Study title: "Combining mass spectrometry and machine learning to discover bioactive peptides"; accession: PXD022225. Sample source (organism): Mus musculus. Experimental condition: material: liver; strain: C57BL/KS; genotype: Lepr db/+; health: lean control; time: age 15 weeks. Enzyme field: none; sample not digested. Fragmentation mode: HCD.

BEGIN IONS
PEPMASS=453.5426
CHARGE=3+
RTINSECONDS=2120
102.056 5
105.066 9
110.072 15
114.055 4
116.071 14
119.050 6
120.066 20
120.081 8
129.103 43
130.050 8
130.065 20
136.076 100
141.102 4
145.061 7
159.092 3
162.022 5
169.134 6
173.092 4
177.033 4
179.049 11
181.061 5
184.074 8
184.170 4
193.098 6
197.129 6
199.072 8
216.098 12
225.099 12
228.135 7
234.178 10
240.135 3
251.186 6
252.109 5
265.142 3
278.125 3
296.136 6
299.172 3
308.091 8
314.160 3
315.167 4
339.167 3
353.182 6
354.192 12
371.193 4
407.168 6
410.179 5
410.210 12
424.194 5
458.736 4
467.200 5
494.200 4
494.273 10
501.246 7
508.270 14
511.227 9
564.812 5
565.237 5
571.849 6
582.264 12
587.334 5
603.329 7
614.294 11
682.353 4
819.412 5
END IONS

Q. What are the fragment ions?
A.
m/z 116.071: y1
m/z 173.092: y2
m/z 424.194: y4
m/z 511.227: y5
m/z 582.264: y6
m/z 114.055: b1
m/z 371.193: b3
m/z 614.294: b5
m/z 407.168: y4-NH3
m/z 494.200: y5-NH3
m/z 565.237: y6-NH3
m/z 353.182: b3-H2O
m/z 278.125: ASH-H2O internal
m/z 296.136: ASH internal
m/z 410.179: ASHN internal
m/z 501.246: KEWG internal
m/z 102.056: Imm-E
m/z 110.072: Imm-H
m/z 136.076: Imm-Y
m/z 159.092: Imm-W

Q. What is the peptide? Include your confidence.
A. [+42.0106]-AKEWGYASHNGP - secure, 99%

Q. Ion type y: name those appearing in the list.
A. y1, y2, y4, y5 and y6.

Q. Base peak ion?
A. The ion at m/z 136.076 is Imm-Y, corresponding to the immonium ion of tyrosine.

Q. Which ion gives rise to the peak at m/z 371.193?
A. m/z 371.193 = b3; the first 3 residues (AKE), charge 1+.

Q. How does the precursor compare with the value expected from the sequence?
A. The m/z should be 453.5423 in theory, so the error is +0.6 ppm.